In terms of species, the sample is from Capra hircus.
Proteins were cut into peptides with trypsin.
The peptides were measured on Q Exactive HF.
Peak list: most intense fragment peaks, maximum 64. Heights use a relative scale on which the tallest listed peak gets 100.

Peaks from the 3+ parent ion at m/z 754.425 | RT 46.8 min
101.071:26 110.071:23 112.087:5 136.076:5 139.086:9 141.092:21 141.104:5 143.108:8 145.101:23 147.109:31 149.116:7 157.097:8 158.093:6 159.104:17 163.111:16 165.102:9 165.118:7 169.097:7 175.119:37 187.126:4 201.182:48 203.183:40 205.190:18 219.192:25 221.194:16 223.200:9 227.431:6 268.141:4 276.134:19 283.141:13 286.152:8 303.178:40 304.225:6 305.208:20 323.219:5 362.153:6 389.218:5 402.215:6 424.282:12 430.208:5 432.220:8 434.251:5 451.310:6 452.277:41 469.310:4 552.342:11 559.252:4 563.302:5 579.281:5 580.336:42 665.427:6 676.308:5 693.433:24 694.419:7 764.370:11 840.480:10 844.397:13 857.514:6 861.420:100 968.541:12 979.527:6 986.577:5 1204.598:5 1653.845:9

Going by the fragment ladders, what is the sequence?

Precursor at m/z 754.425 and 3+, hence neutral mass 2260.253 Da.

The y ladder begins at 19.018 (water plus a proton) and is read from the C-terminus:
y1 175.119: +156.101 = R
y2 303.178: +128.059 = Q
y3 432.220: +129.042 = E
y4 579.281: +147.061 = F
y6 764.370: +185.089 = a gap that fits A + N, or G + Q (order open)
y7 861.420: +97.050 = P
From the last y ion up to MH+: 1399.84 = residues left unassigned

From the N-terminus, the b series, with one proton (1.007) as its origin:
b1 452.277: +451.270 = F with the terminal +304.21
b2 580.336: +128.059 = Q
b3 693.433: +113.097 = L/I
b5 968.541: +275.108 = a gap that fits F + Q, or M(+15.99) + Q (order open)

Joining the ladders at b 968.541 and y 861.420: 432.31 = K(+304.21)

Reading, N- to C-terminus: [+304.2054]-FQL[275.108]K[+304.2054]P[185.089]FEQR (unresolved stretches are given as masses). Each L may be isoleucine.

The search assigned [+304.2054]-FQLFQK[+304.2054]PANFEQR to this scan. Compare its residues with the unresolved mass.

- FQ: calculated 275.127, observed 275.108
- AN: calculated 185.080, observed 185.089
Peptide mass: 2260.258 Da (calculated).

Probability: 99%
Labelled peaks: y_7 = 861.420 | b_2 = 580.336 | b_1 = 452.277 | y_2 = 303.178 | y_1 = 175.119 | imm(Q) = 101.071 | b_3 = 693.433 | internal FQ = 276.134 | y_7-NH3 = 844.397 | internal PAN = 283.141 | a_1 = 424.282 | b_5 = 968.541 | y_6 = 764.370 | a_2 = 552.342 | b_4 = 840.480 | y_2-NH3 = 286.152 | y_3 = 432.220 | internal PA = 169.097 | y_1-NH3 = 158.093 | a_3 = 665.427 | b_2-NH3 = 563.302 | imm(R-NH3) = 112.087 | y_5-NH3 = 676.308 | internal PANF = 430.208 | internal QLF = 389.218 | y_4 = 579.281 | internal PANFE = 559.252